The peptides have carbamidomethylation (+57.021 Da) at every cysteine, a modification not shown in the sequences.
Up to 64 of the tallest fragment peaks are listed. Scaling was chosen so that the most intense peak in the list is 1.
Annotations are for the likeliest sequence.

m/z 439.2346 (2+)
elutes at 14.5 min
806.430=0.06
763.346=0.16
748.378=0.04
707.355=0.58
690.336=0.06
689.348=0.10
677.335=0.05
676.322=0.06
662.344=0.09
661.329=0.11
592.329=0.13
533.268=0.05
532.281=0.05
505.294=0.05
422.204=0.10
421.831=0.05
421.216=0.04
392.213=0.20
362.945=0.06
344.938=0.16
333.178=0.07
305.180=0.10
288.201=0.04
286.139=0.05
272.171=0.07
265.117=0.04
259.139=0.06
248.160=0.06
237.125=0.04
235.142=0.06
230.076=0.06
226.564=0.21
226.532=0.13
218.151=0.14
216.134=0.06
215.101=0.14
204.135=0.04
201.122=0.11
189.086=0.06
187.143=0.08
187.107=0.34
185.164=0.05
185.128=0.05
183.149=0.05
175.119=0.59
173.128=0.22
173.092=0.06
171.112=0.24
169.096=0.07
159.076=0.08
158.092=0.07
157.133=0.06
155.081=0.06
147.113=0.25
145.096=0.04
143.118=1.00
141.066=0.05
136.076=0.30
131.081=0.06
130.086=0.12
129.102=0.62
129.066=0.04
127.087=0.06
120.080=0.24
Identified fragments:
147.113 y1 +K
248.160 y2 +T
305.180 y3 +G
392.213 y4 +S
505.294 y5 +I
592.329 y6 +S
707.355 y7 +D
806.430 y8 +V
171.112 b2 +AV
286.139 b3 +D
129.102 y1-H2O
130.086 y1-NH3
689.348 y7-H2O
690.336 y7-NH3
143.118 a2
Best hit: AVDSISGTK, 0.99
PTMs: none; Formula: C36H64N10O15; Monoisotopic mass: 876.4553 Da; Mass error: -0.7 ppm; Cleavages seen: 8 of 8; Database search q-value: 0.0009; Observed mass: 876.455 Da

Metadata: Digestion of the proteins employed trypsin. Spectra were acquired by HCD fragmentation; the instrument was Orbitrap Exploris 480.